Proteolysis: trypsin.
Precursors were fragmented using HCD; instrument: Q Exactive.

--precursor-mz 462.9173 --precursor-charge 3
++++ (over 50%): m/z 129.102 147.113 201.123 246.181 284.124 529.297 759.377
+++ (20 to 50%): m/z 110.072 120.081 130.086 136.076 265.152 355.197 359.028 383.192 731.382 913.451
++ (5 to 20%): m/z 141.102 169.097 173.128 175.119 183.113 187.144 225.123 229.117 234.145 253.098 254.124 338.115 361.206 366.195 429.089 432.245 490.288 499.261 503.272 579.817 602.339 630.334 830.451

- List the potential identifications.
    DLNRPYVPADVK (99%)

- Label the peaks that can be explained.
  129.102 y1-H2O+, 130.086 y1-NH3+, 136.076 imm(Y), 141.102 int. PA-CO, 147.113 y1+, 169.097 int. PA, 201.123 a2+, 229.117 b2+, 246.181 y2+, 265.152 y5++, 284.124 int. PAD, 361.206 y3+, 383.192 int. VPAD, 432.245 y4+, 499.261 b4+, 529.297 y5+, 579.817 y10++, 731.382 a6+, 759.377 b6+

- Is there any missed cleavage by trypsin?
  The peptide contains none.

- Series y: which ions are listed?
  y1, y2, y3, y4, y5 and y10.

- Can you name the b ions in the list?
  b2, b4 and b6.

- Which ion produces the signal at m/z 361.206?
  The annotation at m/z 361.206 is y3+, which stands for the last 3 residues (DVK), charge 1+.